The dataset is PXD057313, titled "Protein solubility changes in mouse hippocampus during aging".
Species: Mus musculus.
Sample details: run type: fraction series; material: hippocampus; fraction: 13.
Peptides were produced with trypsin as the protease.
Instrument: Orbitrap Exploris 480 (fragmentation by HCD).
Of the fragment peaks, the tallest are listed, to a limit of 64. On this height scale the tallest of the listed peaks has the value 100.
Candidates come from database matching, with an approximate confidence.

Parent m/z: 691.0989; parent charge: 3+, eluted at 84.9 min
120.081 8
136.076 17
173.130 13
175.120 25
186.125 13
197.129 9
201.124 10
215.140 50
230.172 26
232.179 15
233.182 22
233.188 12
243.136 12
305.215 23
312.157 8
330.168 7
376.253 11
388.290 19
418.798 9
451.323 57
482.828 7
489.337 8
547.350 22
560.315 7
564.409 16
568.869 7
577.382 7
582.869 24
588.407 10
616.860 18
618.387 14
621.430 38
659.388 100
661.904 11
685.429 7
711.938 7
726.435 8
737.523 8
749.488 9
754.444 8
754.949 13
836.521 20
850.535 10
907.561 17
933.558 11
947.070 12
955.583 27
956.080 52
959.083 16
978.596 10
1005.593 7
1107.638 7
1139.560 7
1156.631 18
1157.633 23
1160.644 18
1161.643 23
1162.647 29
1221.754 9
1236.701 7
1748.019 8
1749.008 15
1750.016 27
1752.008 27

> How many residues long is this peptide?
Residues: 11.

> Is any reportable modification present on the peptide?
Yes, it bears a TMTpro tag on the N-terminus, a TMTpro tag on K1 and a TMTpro tag on K11.

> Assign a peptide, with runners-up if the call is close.
(+304.21)-K(+304.21)VQEAASQGLK(+304.21) (confidence 0.99)

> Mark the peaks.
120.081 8 unassigned
136.076 17 unassigned
173.130 13 unassigned
175.120 25 unassigned
186.125 13 unassigned
197.129 9 unassigned
201.124 10 unassigned
215.140 50 unassigned
230.172 26 unassigned
232.179 15 unassigned
233.182 22 unassigned
233.188 12 unassigned
243.136 12 unassigned
305.215 23 intact tag
312.157 8 unassigned
330.168 7 unassigned
376.253 11 unassigned
388.290 19 unassigned
418.798 9 b2++
451.323 57 y1
482.828 7 b3++
489.337 8 unassigned
547.350 22 b4++
560.315 7 unassigned
564.409 16 y2
568.869 7 unassigned
577.382 7 unassigned
582.869 24 b5++
588.407 10 unassigned
616.860 18 unassigned
618.387 14 b6++
621.430 38 y3
659.388 100 unassigned
661.904 11 b7++
685.429 7 p-NH3+++
711.938 7 unassigned
726.435 8 unassigned
737.523 8 b1
749.488 9 y4
754.444 8 b9++
754.949 13 b9++ iso1
836.521 20 y5
850.535 10 unassigned
907.561 17 y6
933.558 11 unassigned
947.070 12 unassigned
955.583 27 unassigned
956.080 52 unassigned
959.083 16 unassigned
978.596 10 y7
1005.593 7 unassigned
1107.638 7 y8
1139.560 7 unassigned
1156.631 18 unassigned
1157.633 23 unassigned
1160.644 18 unassigned
1161.643 23 unassigned
1162.647 29 unassigned
1221.754 9 unassigned
1236.701 7 unassigned
1748.019 8 unassigned
1749.008 15 unassigned
1750.016 27 unassigned
1752.008 27 unassigned

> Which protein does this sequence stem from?
Raftlin (Rftn1, Q6A0D4), residues 147 to 157.

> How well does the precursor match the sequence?
Against the calculated m/z of 691.0946, the error is +6.3 ppm.

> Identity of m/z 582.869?
You are looking at b5++ at m/z 582.869, which corresponds to the first 5 residues (KVQEA), charge 2+.